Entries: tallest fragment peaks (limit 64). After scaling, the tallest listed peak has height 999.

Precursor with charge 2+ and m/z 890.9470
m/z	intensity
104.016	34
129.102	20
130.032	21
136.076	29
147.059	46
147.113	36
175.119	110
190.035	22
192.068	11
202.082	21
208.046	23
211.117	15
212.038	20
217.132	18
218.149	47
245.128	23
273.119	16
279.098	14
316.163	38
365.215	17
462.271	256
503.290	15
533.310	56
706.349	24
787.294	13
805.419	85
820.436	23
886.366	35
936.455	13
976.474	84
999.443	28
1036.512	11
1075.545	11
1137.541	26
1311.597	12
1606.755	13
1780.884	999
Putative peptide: ARVYEELDVPAFTDR - 0.60
Precursor neutral mass: 1779.879 Da
Peak identities:
Y immonium 136.08
y1 175.12
b2-NH3 211.12
y2-NH3 273.12
y6 706.35
y7 805.42
b8 976.47
b9 1075.55
b14 1606.76
parent 1780.88

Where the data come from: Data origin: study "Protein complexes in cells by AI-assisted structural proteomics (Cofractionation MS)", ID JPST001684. organism=Bacillus subtilis subsp. subtilis str. 168. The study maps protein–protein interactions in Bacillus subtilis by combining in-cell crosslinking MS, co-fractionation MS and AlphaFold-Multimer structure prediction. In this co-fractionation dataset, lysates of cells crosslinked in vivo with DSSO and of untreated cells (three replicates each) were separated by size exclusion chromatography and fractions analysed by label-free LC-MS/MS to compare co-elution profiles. The sample: strain: 168. Protease used: trypsin. For these measurements the instrument was Q Exactive.